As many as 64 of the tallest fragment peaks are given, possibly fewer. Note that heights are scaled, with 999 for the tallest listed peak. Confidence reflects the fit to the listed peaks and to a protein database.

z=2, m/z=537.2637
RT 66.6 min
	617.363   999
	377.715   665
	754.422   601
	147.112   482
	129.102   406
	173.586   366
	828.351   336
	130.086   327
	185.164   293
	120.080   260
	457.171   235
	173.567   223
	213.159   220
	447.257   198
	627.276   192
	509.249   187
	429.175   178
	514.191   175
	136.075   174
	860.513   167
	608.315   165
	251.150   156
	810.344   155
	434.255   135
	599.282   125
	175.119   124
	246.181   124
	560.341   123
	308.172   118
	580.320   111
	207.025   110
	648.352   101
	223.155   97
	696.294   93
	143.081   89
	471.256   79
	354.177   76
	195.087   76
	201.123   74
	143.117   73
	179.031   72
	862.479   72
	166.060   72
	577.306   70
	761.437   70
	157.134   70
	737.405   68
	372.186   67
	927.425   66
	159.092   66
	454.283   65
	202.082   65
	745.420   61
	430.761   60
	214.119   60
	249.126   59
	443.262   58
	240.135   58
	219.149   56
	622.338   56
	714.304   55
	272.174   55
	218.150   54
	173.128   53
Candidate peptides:
1) GC[Methylthio]IHGLSNVK, probability 0.99
Molecular formula: C44H76N14O13S2 | Theoretical neutral mass: 1072.5158 Da | Error: -2.7 ppm | Share of listed intensity explained: 64% | Cleavages seen: 8 of 9 | Organism: Mus musculus | Specificity: one end was not made by the enzyme | Stretches of unproven order: G1-C2
Assignments: [(129.102, "y1-18"), (130.086, "y1-17"), (147.112, "y1"), (173.128, "int(LS-28)"), (179.031, "a2"), (195.087, "int(HG)"), (201.123, "int(LS)"), (202.082, "int(SN)"), (207.025, "b2"), (214.119, "int(NV)"), (223.155, "int(IH-28)"), (246.181, "y2"), (251.150, "int(IH)"), (308.172, "int(IHG)"), (372.186, "int(GLSN)"), (377.715, "y7^2+"), (429.175, "a4"), (434.255, "y8^2+"), (447.257, "y4"), (457.171, "b4"), (514.191, "b5"), (560.341, "y5"), (599.282, "a6"), (617.363, "y6"), (627.276, "b6"), (696.294, "b7-18"), (714.304, "b7"), (754.422, "y7"), (810.344, "b8-18"), (828.351, "b8"), (927.425, "b9")]

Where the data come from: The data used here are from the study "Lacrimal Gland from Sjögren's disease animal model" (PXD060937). The biological material was derived from Mus musculus. Sample conditions: material: lacrimal gland; strain: BALB/c; health: healthy control; time: 38 weeks of age; extract: urea lysate, S-Trap tryptic digest. The protease used was trypsin. Note that the data were acquired on Orbitrap Fusion ETD with HCD fragmentation.